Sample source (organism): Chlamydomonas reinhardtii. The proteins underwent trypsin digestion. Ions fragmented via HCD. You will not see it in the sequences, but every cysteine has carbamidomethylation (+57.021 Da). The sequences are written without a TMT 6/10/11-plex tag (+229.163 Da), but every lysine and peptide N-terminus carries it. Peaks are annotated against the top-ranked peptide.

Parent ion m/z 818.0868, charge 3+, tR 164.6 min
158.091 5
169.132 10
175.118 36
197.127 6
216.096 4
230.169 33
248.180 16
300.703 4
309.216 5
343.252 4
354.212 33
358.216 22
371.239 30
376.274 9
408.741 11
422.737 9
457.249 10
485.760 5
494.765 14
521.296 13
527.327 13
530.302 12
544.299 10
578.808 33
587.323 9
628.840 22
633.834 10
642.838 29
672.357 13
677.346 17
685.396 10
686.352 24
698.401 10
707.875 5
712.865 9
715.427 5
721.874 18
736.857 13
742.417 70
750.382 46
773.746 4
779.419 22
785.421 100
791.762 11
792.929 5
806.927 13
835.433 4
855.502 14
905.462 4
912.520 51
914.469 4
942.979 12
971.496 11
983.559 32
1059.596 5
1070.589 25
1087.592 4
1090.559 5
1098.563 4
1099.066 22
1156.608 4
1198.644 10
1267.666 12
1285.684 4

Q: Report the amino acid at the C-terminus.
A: Residue: arginine (R).

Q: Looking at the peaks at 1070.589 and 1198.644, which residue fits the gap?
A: Difference 128.055, in line with glutamine (Q) (residue mass 128.059).

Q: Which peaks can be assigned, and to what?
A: 175.118 [y1], 371.239 [y3], 527.327 [y5], 685.396 [y7], 742.417 [y8], 855.502 [y9], 912.520 [y10], 983.559 [y11], 1070.589 [y12], 1198.644 [y13], 343.252 [b1], 300.703 [b3^2], 715.427 [b4], 358.216 [b4^2], 422.737 [b5^2], 494.765 [b7^2], 1087.592 [b8], 544.299 [b8^2], 158.091 [y1-NH3], 354.212 [y3-NH3], 1267.666 [y14-H3PO4], 698.401 [b4-NH3], 914.469 [b6-NH3], 457.249 [b6-H2O^2], 971.496 [b7-NH3], 485.760 [b7-H2O^2], 1156.608 [b9-H3PO4], 578.808 [b9-H3PO4^2], 642.838 [b10-H3PO4^2], 686.352 [b11-H3PO4^2], 721.874 [b12-H3PO4^2], 750.382 [b13-H3PO4^2], 806.927 [b14-H3PO4^2], 835.433 [b15-H3PO4^2], 942.979 [b18-H3PO4^2], 1059.596 [a8], 785.421 [prec-H3PO4^3], 169.132 [int. VP-CO], 197.127 [int. VP], 216.096 [int. QS], 230.169 [whole tag]

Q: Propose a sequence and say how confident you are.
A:
  LTRDESGVS[Phospho]QSAGLGGTGVPVR (highly likely)

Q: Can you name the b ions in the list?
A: b1, b3, b4, b5, b7 and b8.

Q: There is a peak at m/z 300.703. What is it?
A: Identity of m/z 300.703: b3^2 - the first 3 residues (LTR), charge 2+.

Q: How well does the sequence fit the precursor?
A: A theoretical m/z of 818.0847 puts the error at +2.6 ppm.

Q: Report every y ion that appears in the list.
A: y1, y3, y5, y7, y8, y9, y10, y11, y12 and y13.